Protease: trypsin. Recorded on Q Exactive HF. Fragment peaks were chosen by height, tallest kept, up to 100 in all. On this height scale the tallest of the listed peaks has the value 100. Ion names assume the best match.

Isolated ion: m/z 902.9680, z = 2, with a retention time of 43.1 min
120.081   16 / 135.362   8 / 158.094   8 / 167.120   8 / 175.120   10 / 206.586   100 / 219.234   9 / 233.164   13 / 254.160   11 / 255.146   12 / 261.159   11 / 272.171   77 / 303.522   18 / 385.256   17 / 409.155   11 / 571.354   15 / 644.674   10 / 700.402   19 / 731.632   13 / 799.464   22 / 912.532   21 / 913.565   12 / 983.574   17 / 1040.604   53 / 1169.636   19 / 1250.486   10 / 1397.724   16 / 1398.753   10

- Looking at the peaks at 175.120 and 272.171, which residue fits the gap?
  The difference is 97.051, which corresponds to proline (P), residue mass 97.053.

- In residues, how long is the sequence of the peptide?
  The peptide is 16 residues long.

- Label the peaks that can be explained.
  immonium F 120.081; y1-17 158.094; y1 175.120; a2 233.164; y2-18 254.160; y2-17 255.146; b2 261.159; y2 272.171; y3 385.256; int. FM(ox)N 409.155; y5 571.354; y6 700.402; y7 799.464; y9 983.574; y10 1040.604; y11 1169.636; y13 1397.724

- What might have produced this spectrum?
  IFM(ox)NNEGALVESVIPR
Reliability: firm, 99%
Could also be: nothing close

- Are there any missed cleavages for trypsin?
  No site was missed.

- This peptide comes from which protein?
  TldD-like protein (PFDSM3638_05395, A0A5C0XQC9), residues 156 to 171.

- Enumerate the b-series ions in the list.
  b2.

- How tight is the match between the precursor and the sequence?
  Taking 902.9667 as the calculated m/z, the error equals +1.4 ppm.